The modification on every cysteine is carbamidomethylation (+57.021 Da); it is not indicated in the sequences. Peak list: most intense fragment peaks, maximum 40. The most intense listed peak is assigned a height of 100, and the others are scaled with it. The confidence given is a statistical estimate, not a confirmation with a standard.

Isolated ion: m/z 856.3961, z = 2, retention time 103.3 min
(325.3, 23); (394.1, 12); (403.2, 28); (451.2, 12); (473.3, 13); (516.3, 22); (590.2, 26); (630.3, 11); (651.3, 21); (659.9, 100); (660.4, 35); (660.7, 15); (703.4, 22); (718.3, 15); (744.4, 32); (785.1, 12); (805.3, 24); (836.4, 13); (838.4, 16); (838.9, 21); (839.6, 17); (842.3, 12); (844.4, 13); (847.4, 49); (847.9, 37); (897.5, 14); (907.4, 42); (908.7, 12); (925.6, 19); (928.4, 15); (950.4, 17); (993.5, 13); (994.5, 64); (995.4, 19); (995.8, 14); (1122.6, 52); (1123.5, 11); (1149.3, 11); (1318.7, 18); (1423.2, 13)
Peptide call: [Formyl]-DYSPVQSYNNLLDR (confidence 0.85)
Calculated mass: 1710.7849 Da
Precursor mass error: -4.3 ppm
Cleavages seen: 10 of 13
Source protein: Photosystem I P700 chlorophyll A apoprotein A1 (psaA, Q8MAF8)
Position in protein: 352-365
Precursor neutral mass: 1710.778 Da
Annotation:
(325.3, 23) "n/a"; (394.1, 12) "b(3)"; (403.2, 28) "y(3)"; (451.2, 12) "n/a"; (473.3, 13) "b(4)-H2O"; (516.3, 22) "y(4)"; (590.2, 26) "b(5)"; (630.3, 11) "y(5)"; (651.3, 21) "n/a"; (659.9, 100) "y(11) 2+"; (660.4, 35) "n/a"; (660.7, 15) "n/a"; (703.4, 22) "y(12) 2+"; (718.3, 15) "b(6)"; (744.4, 32) "y(6)"; (785.1, 12) "y(13) 2+"; (805.3, 24) "b(7)"; (836.4, 13) "n/a"; (838.4, 16) "n/a"; (838.9, 21) "n/a"; (839.6, 17) "n/a"; (842.3, 12) "n/a"; (844.4, 13) "n/a"; (847.4, 49) "p-H2O 2+"; (847.9, 37) "n/a"; (897.5, 14) "n/a"; (907.4, 42) "y(7)"; (908.7, 12) "n/a"; (925.6, 19) "n/a"; (928.4, 15) "n/a"; (950.4, 17) "b(8)-H2O"; (993.5, 13) "n/a"; (994.5, 64) "y(8)"; (995.4, 19) "y(8) M+1"; (995.8, 14) "n/a"; (1122.6, 52) "y(9)"; (1123.5, 11) "y(9) M+1"; (1149.3, 11) "n/a"; (1318.7, 18) "y(11)"; (1423.2, 13) "n/a"

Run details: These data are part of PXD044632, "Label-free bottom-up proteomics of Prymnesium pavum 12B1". This sample is of Prymnesium parvum origin. Proteolysis: trypsin. Fragmentation was carried out by CID, with Orbitrap Fusion as the instrument. Expect fragment mass errors of up to 0.5 m/z.